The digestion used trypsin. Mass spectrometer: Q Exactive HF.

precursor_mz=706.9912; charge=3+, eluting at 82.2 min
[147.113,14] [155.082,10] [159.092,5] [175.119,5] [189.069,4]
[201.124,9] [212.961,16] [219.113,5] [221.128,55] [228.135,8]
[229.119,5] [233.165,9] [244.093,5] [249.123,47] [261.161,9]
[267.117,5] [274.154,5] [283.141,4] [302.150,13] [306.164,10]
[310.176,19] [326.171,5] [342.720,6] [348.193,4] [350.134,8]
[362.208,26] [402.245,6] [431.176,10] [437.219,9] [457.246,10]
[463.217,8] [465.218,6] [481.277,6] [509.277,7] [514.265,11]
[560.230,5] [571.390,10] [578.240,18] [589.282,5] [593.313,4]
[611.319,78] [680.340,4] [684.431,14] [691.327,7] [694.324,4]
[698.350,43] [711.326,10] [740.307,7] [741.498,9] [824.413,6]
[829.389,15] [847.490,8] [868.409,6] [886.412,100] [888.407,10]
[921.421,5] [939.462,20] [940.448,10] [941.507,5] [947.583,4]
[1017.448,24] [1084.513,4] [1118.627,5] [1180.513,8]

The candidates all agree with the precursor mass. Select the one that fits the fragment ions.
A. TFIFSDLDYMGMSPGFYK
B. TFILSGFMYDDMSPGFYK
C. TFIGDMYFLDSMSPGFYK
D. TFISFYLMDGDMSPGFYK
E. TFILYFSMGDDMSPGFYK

TFIFSDLDYMGMSPGFYK, option A.

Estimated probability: 0.99
Fragment annotation:
147.113 → y1
310.176 → y2
457.246 → y3
514.265 → y4
611.319 → y5
306.164 → y5++
698.350 → y6
829.389 → y7
886.412 → y8
1017.448 → y9
1180.513 → y10
249.123 → b2
362.208 → b3
509.277 → b4
711.326 → b6
824.413 → b7
680.340 → y6-H2O
868.409 → y8-H2O
921.421 → b8-H2O
1084.513 → b9-H2O
221.128 → a2
481.277 → a4
155.082 → int PG
189.069 → int MG
201.124 → int DL-CO
229.119 → int DL
233.165 → int FI-CO
261.161 → int FI
302.150 → int PGF
348.193 → int IFS
350.134 → int FSD
431.176 → int SDLD
463.217 → int IFSD